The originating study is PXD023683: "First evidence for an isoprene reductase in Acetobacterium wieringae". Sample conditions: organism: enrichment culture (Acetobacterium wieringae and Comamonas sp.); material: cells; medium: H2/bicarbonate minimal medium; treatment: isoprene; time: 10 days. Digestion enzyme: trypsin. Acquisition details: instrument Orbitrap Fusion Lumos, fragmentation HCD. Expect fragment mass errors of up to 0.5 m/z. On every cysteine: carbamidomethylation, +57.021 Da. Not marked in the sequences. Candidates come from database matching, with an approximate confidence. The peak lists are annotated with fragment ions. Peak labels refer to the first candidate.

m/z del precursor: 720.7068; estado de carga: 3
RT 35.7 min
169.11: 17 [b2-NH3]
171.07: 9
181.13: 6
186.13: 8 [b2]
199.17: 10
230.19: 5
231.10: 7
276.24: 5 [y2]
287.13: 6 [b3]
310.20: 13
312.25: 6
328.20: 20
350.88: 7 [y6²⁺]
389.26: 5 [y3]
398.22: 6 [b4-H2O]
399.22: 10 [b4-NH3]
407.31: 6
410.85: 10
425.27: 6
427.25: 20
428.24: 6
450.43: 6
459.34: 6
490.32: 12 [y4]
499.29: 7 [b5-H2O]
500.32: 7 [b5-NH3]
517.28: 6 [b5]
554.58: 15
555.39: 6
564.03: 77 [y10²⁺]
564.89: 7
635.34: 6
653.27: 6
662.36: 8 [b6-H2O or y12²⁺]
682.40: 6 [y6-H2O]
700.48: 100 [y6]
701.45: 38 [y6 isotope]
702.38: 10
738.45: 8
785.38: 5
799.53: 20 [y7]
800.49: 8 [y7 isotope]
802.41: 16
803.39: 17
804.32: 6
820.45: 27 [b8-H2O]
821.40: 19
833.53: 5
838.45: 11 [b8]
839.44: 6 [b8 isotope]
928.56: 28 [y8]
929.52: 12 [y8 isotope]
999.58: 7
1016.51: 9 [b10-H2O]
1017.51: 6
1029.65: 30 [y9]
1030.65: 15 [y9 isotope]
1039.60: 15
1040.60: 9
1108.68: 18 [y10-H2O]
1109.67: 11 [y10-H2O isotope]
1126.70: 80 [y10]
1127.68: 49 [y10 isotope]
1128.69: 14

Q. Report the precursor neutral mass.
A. Evaluating 3 × (m/z − 1.00728) gives 2159.099 Da.

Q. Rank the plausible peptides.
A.
1) ANTETYGTPVPTEVPLTIEK [99%]

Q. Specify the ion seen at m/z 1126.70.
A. Assignment for m/z 1126.70: y10, i.e. the last 10 residues (PTEVPLTIEK), charge 1+.